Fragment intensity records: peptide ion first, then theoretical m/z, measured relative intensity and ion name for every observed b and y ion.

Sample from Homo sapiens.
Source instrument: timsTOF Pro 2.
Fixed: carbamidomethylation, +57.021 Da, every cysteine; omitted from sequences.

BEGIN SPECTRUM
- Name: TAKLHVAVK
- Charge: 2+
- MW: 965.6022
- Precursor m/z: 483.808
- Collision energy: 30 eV
m/z	Abund	annotation
317.218	20	y3
414.271	82	b4
416.287	65	y4
551.330	100	b5
553.346	31	y5
666.430	43	y6
865.562	22	y8
END SPECTRUM

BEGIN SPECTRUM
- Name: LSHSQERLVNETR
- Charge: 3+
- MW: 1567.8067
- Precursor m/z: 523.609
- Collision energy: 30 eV
m/z	Abund	annotation
276.167	49	y2
444.257	93	y7++
508.778	76	y8++
519.252	61	y4
572.807	100	y9++
582.810	45	b10++
616.323	60	y10++
618.321	13	y5
682.315	13	b6
684.853	55	y11++
697.855	15	b12++
728.369	32	y12++
731.405	13	y6
END SPECTRUM

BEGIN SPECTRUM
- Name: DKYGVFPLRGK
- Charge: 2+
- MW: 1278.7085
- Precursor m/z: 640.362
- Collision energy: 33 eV
m/z	Abund	annotation
244.129	38	b2
407.193	37	b3
464.214	18	b4
473.319	21	y4
563.282	78	b5
570.372	100	y5
710.351	16	b6
717.441	84	y6
816.509	32	y7
873.531	94	y8
1036.594	59	y9
END SPECTRUM

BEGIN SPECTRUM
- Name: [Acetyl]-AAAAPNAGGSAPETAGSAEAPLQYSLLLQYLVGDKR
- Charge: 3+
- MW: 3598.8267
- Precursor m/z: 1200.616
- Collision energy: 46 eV
m/z	Abund	annotation
256.129	100	b3
303.214	15	y2
327.166	85	b4
475.262	33	y4
538.262	83	b6
574.331	64	y5
602.856	39	y10++
609.299	55	b7
666.321	40	b8
723.342	68	b9
881.411	56	b11
953.543	32	y16++
989.062	13	y17++
1053.583	49	y18++
1107.506	13	b13
1132.618	53	y20++
1161.129	68	y21++
1204.705	39	y10
1247.171	41	y23++
1279.591	35	b15
1336.613	29	b16
1360.219	75	y25++
1395.737	45	y26++
1439.253	27	y27++
1467.764	16	y28++
1494.682	13	b18
1496.275	31	y29++
1531.793	13	y30++
1588.815	31	y31++
1623.724	36	b19
1637.341	89	y32++
END SPECTRUM

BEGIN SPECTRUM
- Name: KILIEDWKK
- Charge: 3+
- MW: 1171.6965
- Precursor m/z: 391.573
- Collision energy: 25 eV
m/z	Abund	annotation
275.208	41	y2
355.270	88	b3
461.287	100	y3
468.354	55	b4
576.314	43	y4
705.357	43	y5
818.441	51	y6
931.525	94	y7
END SPECTRUM

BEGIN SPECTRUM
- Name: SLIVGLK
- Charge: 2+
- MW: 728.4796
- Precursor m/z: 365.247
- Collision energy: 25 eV
m/z	Abund	annotation
260.197	27	y2
317.218	64	y3
416.287	100	y4
529.371	61	y5
642.455	39	y6
END SPECTRUM

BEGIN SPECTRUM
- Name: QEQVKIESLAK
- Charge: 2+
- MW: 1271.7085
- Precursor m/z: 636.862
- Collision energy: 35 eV
m/z	Abund	annotation
331.234	18	y3
386.167	100	b3
418.266	39	y4
485.235	37	b4
547.309	77	y5
660.393	16	y6
788.488	53	y7
887.556	85	y8
1015.615	34	y9
1126.610	16	b10
1144.657	18	y10
END SPECTRUM

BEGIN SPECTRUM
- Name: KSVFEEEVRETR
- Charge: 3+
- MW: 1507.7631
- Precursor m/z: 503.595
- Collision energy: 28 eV
m/z	Abund	annotation
216.134	12	b2
276.167	27	y2
330.693	41	y5++
395.214	7	y6++
405.209	12	y3
459.736	21	y7++
524.257	24	y8++
552.788	13	b9++
561.310	15	y4
591.314	6	b5
597.791	47	y9++
617.309	24	b10++
647.325	36	y10++
667.833	8	b11++
690.841	100	y11++
849.399	13	b7
END SPECTRUM